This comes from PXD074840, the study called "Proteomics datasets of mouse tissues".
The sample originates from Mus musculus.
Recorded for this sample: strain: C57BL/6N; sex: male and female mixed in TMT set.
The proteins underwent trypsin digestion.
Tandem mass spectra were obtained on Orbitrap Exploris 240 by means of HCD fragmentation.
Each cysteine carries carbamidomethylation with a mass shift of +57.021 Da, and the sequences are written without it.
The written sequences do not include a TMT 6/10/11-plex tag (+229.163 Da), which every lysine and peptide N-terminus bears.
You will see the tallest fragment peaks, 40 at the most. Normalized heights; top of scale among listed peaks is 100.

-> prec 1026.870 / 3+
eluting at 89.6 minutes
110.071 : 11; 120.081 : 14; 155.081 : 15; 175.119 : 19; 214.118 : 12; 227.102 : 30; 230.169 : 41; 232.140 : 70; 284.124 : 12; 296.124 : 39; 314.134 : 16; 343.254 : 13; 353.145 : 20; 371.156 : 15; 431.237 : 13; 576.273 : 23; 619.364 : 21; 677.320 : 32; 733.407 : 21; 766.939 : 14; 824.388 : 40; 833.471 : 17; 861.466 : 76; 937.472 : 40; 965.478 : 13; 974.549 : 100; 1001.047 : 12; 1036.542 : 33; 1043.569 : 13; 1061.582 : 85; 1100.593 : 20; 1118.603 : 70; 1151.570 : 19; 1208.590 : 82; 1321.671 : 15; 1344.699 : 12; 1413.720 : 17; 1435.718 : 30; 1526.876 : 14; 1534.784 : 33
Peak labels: 175.119 y1 +R | 232.140 y2 +G | 576.273 y6 | 677.320 y7 +T | 824.388 y8 +F | 937.472 y9 +L | 1036.542 y10 +V | 1151.570 y11 +D | 1208.590 y12 +G | 1321.671 y13 +I | 1435.718 y14 +N | 1534.784 y15 +V | 343.254 b1 +L | 619.364 b3 +FE | 733.407 b4 +N | 861.466 b5 +Q | 974.549 b6 +L | 1061.582 b7 +S | 1118.603 b8 +G | 1344.699 b10 +PE | 1043.569 b7-18 | 1100.593 b8-18 | 1413.720 b11-18 | 833.471 a5 | 155.081 internal-GP | 214.118 internal-VN | 227.102 internal-PE | 284.124 internal-GPE | 296.124 internal-PES-18 | 314.134 internal-PES | 371.156 internal-SGPE | 120.081 imm F | 230.169 intact tag
Likeliest peptide: LFENQLSGPESIVNIGDVLFTGTADGR
Match probability: 99%
Next best: none found
Modified residues: only the fixed ones
Elemental formula: C133[13C]4H217N34[15N]O45
Share of listed intensity explained: 92%
Backbone bonds with an ion: 20 of 26
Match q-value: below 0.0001
Protein match: Adipocyte plasma membrane-associated protein (Apmap, Q9D7N9)
Location: 93-119
Organism: Mus musculus
Measured neutral mass: 3077.588 Da